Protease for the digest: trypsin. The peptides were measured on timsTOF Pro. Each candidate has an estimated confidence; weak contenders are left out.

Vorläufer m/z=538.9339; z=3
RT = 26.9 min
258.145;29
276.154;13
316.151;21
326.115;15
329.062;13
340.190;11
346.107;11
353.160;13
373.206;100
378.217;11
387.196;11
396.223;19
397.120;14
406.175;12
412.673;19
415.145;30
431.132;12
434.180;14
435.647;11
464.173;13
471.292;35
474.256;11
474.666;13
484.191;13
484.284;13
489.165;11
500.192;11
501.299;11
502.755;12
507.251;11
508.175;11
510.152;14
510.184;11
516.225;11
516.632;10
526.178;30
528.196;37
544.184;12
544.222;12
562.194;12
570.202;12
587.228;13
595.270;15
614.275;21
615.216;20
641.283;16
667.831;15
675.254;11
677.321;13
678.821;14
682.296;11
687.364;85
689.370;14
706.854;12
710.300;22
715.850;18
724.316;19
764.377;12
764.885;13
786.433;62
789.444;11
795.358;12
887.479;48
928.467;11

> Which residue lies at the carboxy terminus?
K = lysine.

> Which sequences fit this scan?
#1 SPDDEALTVDAKPEK (secure, 99%)

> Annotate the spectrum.
258.145 (y2-H2O+), 276.154 (y2+), 316.151 (internal TVD), 373.206 (y3+), 415.145 (b4+), 501.299 (y4+), 526.178 (b5-H2O+), 544.184 (b5+), 587.228 (a6+), 615.216 (b6+), 687.364 (y6+), 710.300 (b7-H2O+), 715.850 (y13++), 764.377 (y14++), 764.885 (y14++ isotope), 786.433 (y7+), 887.479 (y8+)

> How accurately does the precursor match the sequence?
The m/z calculates to 538.9334, so the error is +0.9 ppm.

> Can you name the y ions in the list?
y2, y3, y4, y6, y7, y8, y13 and y14.

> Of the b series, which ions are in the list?
b4, b5 and b6.

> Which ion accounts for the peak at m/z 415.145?
m/z 415.145 is assigned as b4+, that is, the first 4 residues (SPDD), charge 1+.